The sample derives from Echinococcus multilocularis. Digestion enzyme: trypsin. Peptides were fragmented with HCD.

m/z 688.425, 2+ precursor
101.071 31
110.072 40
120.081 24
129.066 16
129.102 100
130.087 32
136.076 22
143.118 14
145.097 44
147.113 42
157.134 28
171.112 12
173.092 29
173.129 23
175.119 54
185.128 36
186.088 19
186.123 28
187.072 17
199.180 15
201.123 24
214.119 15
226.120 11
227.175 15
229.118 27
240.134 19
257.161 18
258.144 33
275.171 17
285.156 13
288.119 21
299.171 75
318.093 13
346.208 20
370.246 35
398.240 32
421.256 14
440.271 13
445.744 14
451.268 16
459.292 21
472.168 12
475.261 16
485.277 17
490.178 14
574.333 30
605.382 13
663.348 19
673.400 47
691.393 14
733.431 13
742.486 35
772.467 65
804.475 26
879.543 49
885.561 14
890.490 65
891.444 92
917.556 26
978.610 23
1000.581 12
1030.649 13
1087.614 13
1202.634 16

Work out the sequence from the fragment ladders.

Precursor (2+) at m/z 688.425: neutral mass 1374.835 Da.

y ladder from the C-terminus, baseline water + proton = 19.018:
y1 147.113: +128.095 = K
y2 275.171: +128.058 = Q
y3 346.208: +71.037 = A
y4 459.292: +113.084 = L/I
y 742.486: +283.194 = a gap (residues unknown)
y 879.543: +137.057 = H
y 978.610: +99.067 = V
What is left from the last y ion to MH+: 397.23 = a gap (residues unknown)

b ladder (N-terminus first), start = proton (1.007):
b2 185.128: +184.121 = a gap consistent with A + L/I
b3 299.171: +114.043 = N
b4 398.240: +99.069 = V
b 691.393: +293.153 = a gap consistent with H + R
b 804.475: +113.082 = L/I
b 917.556: +113.081 = L/I
b 1030.649: +113.093 = L/I
From the last b ion to the whole peptide (MH+, less water): 327.18 = a gap (residues unknown)

Given the precursor mass, the b ion at 691.393 and the y ion at 742.486 break bonds that are 57.03 apart: G

That gives {184.121}NVVHGLLLAQK; these steps do not settle the rest. Mass does not tell L from I, so L stands for either.

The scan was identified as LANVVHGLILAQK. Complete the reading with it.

184.121: LA, 184.121 by calculation
Whole peptide: calculated 1374.835 Da, measured 1374.835.

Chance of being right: 99%
Identified fragments:
101.071  imm Q
110.072  imm H
129.102  y1-H2O
130.087  y1-NH3
147.113  y1
157.134  a2
185.128  b2
257.161  y2-H2O
258.144  y2-NH3
275.171  y2
285.156  internal ANV
299.171  b3
346.208  y3
370.246  a4
398.240  b4
421.256  internal HGLI
440.271  y8++
459.292  y4
691.393  b7
742.486  y7
804.475  b8
879.543  y8
917.556  b9
978.610  y9
1030.649  b10